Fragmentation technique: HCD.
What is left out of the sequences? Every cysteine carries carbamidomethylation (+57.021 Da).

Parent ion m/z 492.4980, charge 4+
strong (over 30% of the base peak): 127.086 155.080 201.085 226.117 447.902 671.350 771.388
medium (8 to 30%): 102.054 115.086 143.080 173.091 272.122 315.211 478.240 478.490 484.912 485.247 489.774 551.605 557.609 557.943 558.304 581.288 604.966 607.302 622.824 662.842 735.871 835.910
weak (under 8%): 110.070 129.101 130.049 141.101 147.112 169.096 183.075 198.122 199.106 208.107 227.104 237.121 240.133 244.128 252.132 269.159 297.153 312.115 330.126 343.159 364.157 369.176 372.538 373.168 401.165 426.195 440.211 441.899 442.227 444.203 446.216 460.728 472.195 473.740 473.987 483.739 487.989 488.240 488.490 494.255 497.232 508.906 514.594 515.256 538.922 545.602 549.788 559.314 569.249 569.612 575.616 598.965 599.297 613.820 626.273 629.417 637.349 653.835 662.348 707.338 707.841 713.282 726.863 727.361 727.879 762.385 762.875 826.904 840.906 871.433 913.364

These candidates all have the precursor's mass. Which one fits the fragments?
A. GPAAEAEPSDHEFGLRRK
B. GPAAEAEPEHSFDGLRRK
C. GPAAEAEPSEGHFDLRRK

Choice B, GPAAEAEPEHSFDGLRRK.

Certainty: secure, 99%
Identified fragments:
- 102.054: imm E
- 110.070: imm H
- 115.086: int. AA-CO
- 127.086: a2
- 129.101: y1-H2O
- 141.101: int. PA-CO
- 143.080: int. AA
- 147.112: y1
- 155.080: b2
- 169.096: int. PA
- 173.091: int. AE-CO
- 183.075: int. AE-H2O
- 198.122: a3
- 201.085: int. AE
- 208.107: b3-H2O
- 226.117: b3
- 240.133: int. PAA
- 269.159: a4
- 272.122: int. AAE
- 297.153: b4
- 312.115: int. EAE-H2O
- 315.211: y5(2+)
- 330.126: int. EAE
- 343.159: int. AAEA
- 364.157: int. PEH
- 369.176: int. PAAE
- 372.538: y9(3+)
- 401.165: int. AEAE
- 426.195: b5
- 440.211: int. PAAEA
- 447.902: y11(3+)
- 478.240: y17(4+)
- 478.490: y17(4+) 13C
- 487.989: parent-H2O(4+)
- 488.240: parent-NH3(4+)
- 488.490: parent-NH3(4+) 13C
- 489.774: y8(2+)
- 497.232: b6
- 514.594: y13(3+)
- 549.788: y9-NH3(2+)
- 557.609: y14(3+)
- 557.943: y14(3+) 13C
- 558.304: y9(2+)
- 569.249: int. PAAEAE
- 581.288: y15(3+)
- 604.966: y16(3+)
- 613.820: y10-H2O(2+)
- 622.824: y10(2+)
- 626.273: b7
- 629.417: y5
- 662.348: y11-H2O(2+)
- 662.842: y11-NH3(2+)
- 671.350: y11(2+)
- 713.282: int. PEHSFD
- 726.863: y12-H2O(2+)
- 727.361: y12-NH3(2+)
- 735.871: y12(2+)
- 762.385: y13-H2O(2+)
- 762.875: y13-NH3(2+)
- 771.388: y13(2+)
- 826.904: y14-H2O(2+)
- 835.910: y14(2+)
- 871.433: y15(2+)